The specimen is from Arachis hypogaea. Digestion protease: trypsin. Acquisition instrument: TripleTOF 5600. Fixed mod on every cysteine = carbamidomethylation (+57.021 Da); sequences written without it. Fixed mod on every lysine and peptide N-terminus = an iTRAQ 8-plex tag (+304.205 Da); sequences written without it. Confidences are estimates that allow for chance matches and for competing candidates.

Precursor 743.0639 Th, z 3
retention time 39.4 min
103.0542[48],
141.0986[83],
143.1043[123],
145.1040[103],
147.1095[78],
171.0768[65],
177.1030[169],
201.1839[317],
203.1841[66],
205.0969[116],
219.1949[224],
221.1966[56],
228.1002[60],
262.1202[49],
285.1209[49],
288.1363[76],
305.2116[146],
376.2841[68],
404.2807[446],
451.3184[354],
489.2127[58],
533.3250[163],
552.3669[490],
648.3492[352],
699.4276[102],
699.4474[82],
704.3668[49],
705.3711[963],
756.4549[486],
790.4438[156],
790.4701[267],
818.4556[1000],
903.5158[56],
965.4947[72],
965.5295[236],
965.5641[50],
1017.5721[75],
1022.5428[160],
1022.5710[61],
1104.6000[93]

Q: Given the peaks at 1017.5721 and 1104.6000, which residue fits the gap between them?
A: For a gap of 87.0279, the match is serine (S), with residue mass 87.0320.

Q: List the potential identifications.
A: VEDGIFGTSGGFGFTK (prob. 99%)

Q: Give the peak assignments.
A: 177.1030 = FG-CO internal | 205.0969 = FG internal | 262.1202 = GGF internal | 305.2116 = whole tag | 376.2841 = a1 | 404.2807 = b1 | 451.3184 = y1 | 533.3250 = b2 | 552.3669 = y2 | 648.3492 = b3 | 699.4276 = y3 | 705.3711 = b4 | 756.4549 = y4 | 818.4556 = b5 | 903.5158 = y5 | 965.5295 = b6 | 1017.5721 = y7 | 1022.5428 = b7 | 1104.6000 = y8

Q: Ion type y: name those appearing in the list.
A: y1, y2, y3, y4, y5, y7 and y8.

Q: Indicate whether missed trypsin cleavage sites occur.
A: Zero.